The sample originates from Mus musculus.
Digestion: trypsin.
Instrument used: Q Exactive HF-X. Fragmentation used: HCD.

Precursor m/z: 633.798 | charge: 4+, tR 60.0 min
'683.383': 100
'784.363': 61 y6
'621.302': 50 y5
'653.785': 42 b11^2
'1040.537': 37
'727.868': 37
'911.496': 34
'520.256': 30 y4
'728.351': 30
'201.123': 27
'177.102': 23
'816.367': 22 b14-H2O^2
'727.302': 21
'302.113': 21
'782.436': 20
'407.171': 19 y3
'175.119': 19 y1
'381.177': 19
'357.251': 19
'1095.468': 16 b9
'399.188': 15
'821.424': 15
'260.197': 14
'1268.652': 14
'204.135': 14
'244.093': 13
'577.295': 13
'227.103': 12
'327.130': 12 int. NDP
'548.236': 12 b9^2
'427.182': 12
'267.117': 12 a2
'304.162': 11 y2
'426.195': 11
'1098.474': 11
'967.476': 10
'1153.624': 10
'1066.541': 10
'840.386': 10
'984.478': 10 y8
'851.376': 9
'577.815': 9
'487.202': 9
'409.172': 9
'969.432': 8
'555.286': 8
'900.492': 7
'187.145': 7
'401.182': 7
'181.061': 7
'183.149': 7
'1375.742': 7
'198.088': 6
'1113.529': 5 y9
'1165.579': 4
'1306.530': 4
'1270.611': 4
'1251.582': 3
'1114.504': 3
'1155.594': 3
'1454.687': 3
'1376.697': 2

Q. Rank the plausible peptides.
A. MYSHPLHNDPNLETVYTLCER
ID confidence: 0.99
Likely interfering peptide: QDTVWDIEEVPRPEGK, charge 3, m/z 633.31; its peaks: y2 = 204.135 | b2 = 244.093 | y6 = 683.383 | y8 = 911.496 | y9 = 1040.537 | y10 = 1153.624 | y11 = 1268.652